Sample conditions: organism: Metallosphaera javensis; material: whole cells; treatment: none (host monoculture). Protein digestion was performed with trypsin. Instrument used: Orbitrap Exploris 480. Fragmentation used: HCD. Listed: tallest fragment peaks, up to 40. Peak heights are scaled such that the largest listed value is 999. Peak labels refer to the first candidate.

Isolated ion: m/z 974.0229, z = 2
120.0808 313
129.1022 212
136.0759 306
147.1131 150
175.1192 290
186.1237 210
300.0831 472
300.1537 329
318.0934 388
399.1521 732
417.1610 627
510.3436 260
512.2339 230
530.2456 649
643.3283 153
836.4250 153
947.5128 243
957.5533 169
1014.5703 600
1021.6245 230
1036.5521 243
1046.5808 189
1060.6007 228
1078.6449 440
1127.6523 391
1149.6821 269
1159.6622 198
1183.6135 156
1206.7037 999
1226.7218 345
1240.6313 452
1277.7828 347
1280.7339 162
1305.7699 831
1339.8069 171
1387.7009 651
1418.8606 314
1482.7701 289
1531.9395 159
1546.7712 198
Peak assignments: 175.1192 y1 +R; 957.5533 y11; 1014.5703 y12 +G; 1127.6523 y13 +I; 1226.7218 y14 +V; 1339.8069 y15 +I; 120.0808 F immonium
Sequence: MDFDVIVIGGGVAGVSAALR
Probability: 90%
Mods: none
Formula: C86H143N23O26S
Calculated monoisotopic mass: 1946.0295 Da
Matched intensity: 17%
Bonds covered: 6 of 19
Precursor neutral mass: 1946.031 Da
Probable second peptide in the scan: DDSVLIVGAGPMGLLHLLK (2+), giving 147.1131 y1; 318.0934 b3; 417.1610 b4; 510.3436 y4; 530.2456 b5; 643.3283 b6; 1021.6245 y9; 1078.6449 y10; 1149.6821 y11; 1206.7037 y12; 1305.7699 y13; 1418.8606 y14; 1531.9395 y15